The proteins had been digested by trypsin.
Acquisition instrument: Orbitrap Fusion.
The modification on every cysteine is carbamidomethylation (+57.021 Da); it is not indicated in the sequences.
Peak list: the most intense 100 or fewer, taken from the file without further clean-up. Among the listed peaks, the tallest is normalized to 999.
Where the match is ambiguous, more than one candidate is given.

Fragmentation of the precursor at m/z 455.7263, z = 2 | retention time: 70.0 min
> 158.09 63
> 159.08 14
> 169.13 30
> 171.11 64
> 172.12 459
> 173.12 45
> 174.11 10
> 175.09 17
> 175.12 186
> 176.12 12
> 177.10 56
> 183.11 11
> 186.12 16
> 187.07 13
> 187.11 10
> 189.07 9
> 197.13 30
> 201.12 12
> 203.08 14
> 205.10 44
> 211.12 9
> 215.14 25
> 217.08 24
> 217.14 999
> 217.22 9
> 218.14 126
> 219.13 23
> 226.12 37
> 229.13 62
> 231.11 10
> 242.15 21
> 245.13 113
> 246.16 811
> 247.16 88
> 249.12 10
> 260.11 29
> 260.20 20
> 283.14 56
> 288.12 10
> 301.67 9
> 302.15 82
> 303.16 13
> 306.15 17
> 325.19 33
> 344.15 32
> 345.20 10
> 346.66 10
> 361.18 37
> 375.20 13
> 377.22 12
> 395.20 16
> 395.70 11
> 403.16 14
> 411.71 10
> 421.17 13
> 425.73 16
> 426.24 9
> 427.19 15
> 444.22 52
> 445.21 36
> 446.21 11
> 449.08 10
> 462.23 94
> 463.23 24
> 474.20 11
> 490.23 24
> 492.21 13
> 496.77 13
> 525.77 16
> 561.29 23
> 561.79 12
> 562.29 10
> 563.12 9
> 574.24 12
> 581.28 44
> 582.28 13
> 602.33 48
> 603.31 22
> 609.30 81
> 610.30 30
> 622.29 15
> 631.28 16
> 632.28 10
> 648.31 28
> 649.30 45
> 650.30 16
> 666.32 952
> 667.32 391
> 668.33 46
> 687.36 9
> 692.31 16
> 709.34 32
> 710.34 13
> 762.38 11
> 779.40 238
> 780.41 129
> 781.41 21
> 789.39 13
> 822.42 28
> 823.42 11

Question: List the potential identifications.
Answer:
1. MLGFTDAR (prob. 99%)

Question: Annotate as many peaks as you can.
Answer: y1-NH3 at 158.09 | int. DA-CO at 159.08 | y1 at 175.12 | y1+i at 176.12 | int. GF-CO at 177.10 | int. DA at 187.07 | int. GF at 205.10 | int. TD at 217.08 | a2 at 217.14 | a2+i at 218.14 | y2-NH3 at 229.13 | int. FT-H2O at 231.11 | b2 at 245.13 | y2 at 246.16 | y2+i at 247.16 | int. FT at 249.12 | int. TDA at 288.12 | b3 at 302.15 | b3+i at 303.16 | int. GFT at 306.15 | y3-NH3 at 344.15 | y3 at 361.18 | int. GFTD at 421.17 | y4-H2O at 444.22 | y4-NH3 at 445.21 | y4-NH3+i at 446.21 | y4 at 462.23 | y4+i at 463.23 | y5 at 609.30 | y5+i at 610.30 | y6-H2O at 648.31 | y6-NH3 at 649.30 | y6-NH3+i at 650.30 | y6 at 666.32 | y6+i at 667.32 | y6+2i at 668.33 | y7-NH3 at 762.38 | y7 at 779.40 | y7+i at 780.41 | y7+2i at 781.41
Looks chimeric with: GIAMGLIQHGPDR [z=3] - b2 at 171.11 | b3 at 242.15 | y5 at 581.28 | y6 at 709.34 | y7 at 822.42